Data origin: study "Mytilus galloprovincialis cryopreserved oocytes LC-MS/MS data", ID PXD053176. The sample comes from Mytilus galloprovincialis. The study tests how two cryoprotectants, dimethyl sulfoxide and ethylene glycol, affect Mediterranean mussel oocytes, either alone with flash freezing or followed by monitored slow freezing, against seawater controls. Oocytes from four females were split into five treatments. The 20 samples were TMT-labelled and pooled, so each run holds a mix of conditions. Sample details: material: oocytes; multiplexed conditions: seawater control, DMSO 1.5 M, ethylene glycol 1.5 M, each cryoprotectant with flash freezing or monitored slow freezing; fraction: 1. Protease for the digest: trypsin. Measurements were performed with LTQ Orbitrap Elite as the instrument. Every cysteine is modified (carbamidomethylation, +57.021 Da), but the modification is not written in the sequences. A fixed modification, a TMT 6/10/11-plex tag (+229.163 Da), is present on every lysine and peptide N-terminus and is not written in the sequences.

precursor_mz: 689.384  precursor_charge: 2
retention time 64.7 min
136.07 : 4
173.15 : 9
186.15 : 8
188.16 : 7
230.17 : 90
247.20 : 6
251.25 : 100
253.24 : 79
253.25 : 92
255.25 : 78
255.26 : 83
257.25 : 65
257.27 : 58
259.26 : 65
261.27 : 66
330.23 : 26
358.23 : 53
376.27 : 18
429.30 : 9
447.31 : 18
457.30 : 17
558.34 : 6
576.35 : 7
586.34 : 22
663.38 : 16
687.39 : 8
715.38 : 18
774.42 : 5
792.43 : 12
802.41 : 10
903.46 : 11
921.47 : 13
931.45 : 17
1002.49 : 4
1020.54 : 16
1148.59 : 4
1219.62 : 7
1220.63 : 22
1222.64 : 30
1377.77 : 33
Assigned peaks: 230.17 (cleaved tag), 330.23 (a1), 358.23 (b1), 376.27 (y1), 429.30 (a2), 447.31 (y2), 457.30 (b2), 558.34 (a3), 576.35 (y3), 586.34 (b3), 663.38 (y4), 687.39 (a4), 715.38 (b4), 774.42 (y5-H2O), 792.43 (y5), 802.41 (b5), 903.46 (y6-H2O), 921.47 (y6), 931.45 (b6), 1002.49 (b7), 1020.54 (y7)
Proposed peptide: QVEESEAK
Confidence: 0.99
Modified residues: only the fixed ones; Theoretical neutral mass: 1376.7553 Da; Matched intensity: 33%; Bond coverage: 7 of 7; From protein: Ras-related protein Rab-25 (MGAL_10B033617, A0A8B6D857); Residues: 175-182; Species: Mytilus galloprovincialis